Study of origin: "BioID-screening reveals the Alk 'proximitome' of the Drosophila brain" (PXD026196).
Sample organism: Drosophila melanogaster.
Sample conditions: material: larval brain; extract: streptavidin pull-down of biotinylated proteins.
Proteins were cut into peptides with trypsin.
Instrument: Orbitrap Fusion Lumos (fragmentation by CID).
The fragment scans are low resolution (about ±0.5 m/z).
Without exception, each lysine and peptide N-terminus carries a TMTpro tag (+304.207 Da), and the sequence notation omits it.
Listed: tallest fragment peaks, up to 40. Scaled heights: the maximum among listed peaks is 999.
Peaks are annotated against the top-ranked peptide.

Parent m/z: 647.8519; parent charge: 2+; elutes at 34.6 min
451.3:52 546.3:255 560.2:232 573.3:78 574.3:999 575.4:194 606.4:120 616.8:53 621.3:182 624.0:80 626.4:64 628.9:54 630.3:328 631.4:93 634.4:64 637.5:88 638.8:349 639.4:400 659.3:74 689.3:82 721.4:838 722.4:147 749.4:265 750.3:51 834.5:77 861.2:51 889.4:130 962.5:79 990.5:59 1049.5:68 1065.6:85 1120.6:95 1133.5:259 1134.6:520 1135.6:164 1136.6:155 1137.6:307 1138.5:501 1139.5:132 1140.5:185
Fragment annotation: y5+ (574.3), b4+ (721.4), precursor-H2O++ (638.8), y5+ M+1 (575.4), b4+ M+1 (722.4), y8+ (889.4), b3+ (606.4), b8+ (1120.6), y6+ (689.3), b6+ (962.5), b5+ (834.5), b7+ (1049.5)
Call: TAEDLQSAR, probability 99%
Modified residues: only the fixed ones
Calculated monoisotopic mass: 1293.6849 Da
Bond coverage: 7 of 8
Protein: Odorant-binding protein 44a, isoform A (Obp44a, Q7K084)
Taxon: Drosophila melanogaster
Neutral mass: 1293.689 Da
Residues the ladder does not order: A2-E3